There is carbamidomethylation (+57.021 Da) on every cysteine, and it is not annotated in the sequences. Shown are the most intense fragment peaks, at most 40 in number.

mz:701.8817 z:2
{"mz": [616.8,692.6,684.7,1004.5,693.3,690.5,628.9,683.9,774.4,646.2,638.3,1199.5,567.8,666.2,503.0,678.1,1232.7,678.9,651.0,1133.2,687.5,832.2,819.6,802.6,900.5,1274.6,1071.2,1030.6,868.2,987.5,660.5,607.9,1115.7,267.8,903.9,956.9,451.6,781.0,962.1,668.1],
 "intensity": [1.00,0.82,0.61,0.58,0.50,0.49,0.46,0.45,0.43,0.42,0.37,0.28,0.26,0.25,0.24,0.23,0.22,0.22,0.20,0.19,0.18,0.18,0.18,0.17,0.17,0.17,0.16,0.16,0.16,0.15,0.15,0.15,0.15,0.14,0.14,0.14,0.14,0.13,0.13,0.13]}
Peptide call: AVVETEKEANKGK, near certain, 99%
Mods: none
Mass error: +1.8 ppm
Explained intensity: 49%
Cleavages seen: 9 of 12
From protein: SSU ribosomal protein S1P (C8U37_10772, A0A2T5ILJ9)
Species: Trichococcus patagoniensis
Precursor neutral mass: 1401.749 Da
Fragment annotation: y11^2 616.8 | p-H2O^2 692.6 | y9 1004.5 | b12^2 628.9 | y7 774.4 | y6 646.2 | b11 1199.5 | y12^2 666.2 | y9^2 503.0 | y11 1232.7 | y10 1133.2 | b10 1071.2 | b8-H2O 868.2 | y9-NH3 987.5 | y11-H2O^2 607.9

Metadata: Taxon: Trichococcus patagoniensis. Sample details: strain: DSM 18806T; material: cells; treatment: growth at 0 °C; extract: French press lysate, in-gel tryptic digest; fraction: gel slice b. enzyme=trypsin. Instrument: LTQ Orbitrap; fragmentation: CID. Fragments were measured at unit resolution, so match them within 0.5 m/z.